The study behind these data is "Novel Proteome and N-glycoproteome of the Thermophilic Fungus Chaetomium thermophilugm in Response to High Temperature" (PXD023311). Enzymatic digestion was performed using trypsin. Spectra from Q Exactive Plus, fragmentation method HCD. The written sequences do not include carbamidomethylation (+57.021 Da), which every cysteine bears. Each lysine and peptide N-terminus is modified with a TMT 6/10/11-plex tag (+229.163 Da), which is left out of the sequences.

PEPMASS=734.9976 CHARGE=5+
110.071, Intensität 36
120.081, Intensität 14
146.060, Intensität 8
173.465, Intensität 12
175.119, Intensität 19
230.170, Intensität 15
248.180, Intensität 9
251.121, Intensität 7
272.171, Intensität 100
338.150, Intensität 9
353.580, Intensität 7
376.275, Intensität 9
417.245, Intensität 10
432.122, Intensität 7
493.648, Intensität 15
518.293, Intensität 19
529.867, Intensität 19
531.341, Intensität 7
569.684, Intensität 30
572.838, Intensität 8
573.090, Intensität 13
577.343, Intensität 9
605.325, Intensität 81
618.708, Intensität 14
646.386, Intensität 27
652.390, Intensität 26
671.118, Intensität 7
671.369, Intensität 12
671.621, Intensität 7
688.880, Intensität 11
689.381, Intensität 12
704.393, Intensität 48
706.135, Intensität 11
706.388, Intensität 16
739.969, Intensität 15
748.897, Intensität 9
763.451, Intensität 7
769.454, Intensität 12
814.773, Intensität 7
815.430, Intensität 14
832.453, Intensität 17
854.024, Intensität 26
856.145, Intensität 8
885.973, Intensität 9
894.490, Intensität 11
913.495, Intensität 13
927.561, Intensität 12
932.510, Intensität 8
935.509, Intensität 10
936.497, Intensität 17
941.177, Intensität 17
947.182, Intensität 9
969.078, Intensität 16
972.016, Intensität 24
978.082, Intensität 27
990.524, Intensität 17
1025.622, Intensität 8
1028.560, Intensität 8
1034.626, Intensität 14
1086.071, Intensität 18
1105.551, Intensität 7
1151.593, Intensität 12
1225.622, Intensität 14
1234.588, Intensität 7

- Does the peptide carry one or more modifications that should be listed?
  No reportable modification.

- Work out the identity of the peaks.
  605.325 (y5); 704.393 (y6); 110.071 (immonium H); 569.684 (b9+++); 978.082 (b11++); 854.024 (b9++); 652.390 (b11+++); 518.293 (y4); 175.119 (y1); 529.867 (b3++); 990.524 (y9); 832.453 (y7); 969.078 (b11-H2O++); 493.648 (b7+++); 230.170 (cleaved tag); 739.969 (b7++); 1034.626 (b12++); 120.081 (immonium F); 618.708 (b10+++); 815.430 (y7-NH3); 913.495 (b18+++); 927.561 (b10++); 769.454 (b14+++); 894.490 (b17+++); 417.245 (y3); 947.182 (b19+++); 1025.622 (b12-H2O++); 856.145 (b16+++); 1105.551 (y10); 353.580 (b3+++); 531.341 (b8+++); 1234.588 (y11)

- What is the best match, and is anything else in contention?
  {"NKKPPPEIDFTIHTMEDGTQVSTLER": 0.99}

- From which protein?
  Serine/threonine-protein phosphatase (CTHT_0067500, G0SGT5, Chaetomium thermophilum), residues 29 to 54.